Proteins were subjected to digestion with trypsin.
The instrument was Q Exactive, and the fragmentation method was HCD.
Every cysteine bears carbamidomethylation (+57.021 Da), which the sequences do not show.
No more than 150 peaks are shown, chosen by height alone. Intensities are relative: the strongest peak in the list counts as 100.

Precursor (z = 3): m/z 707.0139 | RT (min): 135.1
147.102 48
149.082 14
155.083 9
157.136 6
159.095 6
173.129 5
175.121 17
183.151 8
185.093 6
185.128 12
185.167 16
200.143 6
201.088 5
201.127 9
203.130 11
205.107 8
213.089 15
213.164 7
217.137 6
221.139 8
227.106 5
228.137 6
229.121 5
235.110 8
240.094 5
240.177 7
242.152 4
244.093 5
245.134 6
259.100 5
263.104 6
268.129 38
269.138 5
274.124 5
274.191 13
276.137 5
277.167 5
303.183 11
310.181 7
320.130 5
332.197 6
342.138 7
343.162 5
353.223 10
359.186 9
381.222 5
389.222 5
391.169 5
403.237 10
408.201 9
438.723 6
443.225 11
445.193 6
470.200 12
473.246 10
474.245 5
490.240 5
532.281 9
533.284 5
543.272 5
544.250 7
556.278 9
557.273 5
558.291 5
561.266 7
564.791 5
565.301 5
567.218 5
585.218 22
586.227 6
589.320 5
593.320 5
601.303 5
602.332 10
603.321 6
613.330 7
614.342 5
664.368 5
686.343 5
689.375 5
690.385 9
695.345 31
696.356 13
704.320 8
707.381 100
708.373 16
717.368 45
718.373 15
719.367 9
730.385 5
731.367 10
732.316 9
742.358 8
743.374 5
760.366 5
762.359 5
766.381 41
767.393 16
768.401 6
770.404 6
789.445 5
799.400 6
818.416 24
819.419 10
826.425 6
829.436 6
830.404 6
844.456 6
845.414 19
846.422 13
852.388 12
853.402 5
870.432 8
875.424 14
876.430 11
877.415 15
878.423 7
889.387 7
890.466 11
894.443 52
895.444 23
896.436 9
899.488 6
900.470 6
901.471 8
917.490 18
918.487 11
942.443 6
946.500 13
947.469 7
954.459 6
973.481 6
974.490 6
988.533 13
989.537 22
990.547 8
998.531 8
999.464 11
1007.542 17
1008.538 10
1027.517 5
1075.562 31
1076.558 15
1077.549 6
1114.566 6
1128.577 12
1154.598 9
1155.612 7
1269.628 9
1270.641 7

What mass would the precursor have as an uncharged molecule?
In daltons, 2118.020, from (m/z − 1.00728) × 3.

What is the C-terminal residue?
Arginine (R)

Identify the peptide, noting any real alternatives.
[Acetyl]-AGPLPDEQDFIQAYEEVR, 99%

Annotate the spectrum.
| m/z | ion |
|---|---|
| 175.121 | y1 |
| 268.129 | b3 |
| 274.191 | y2 |
| 353.223 | a4 |
| 381.222 | b4 |
| 389.222 | int FIQ |
| 391.169 | int QDF |
| 403.237 | y3 |
| 438.723 | y7-H2O 2+ |
| 532.281 | y4 |
| 533.284 | y4 isotope |
| 695.345 | y5 |
| 766.381 | y6 |
| 877.415 | y7-NH3 |
| 878.423 | y7-NH3 isotope |
| 894.443 | y7 |
| 895.444 | y7 isotope |
| 1154.598 | y9 |
| 1155.612 | y9 isotope |
| 1269.628 | y10 |
| 1270.641 | y10 isotope |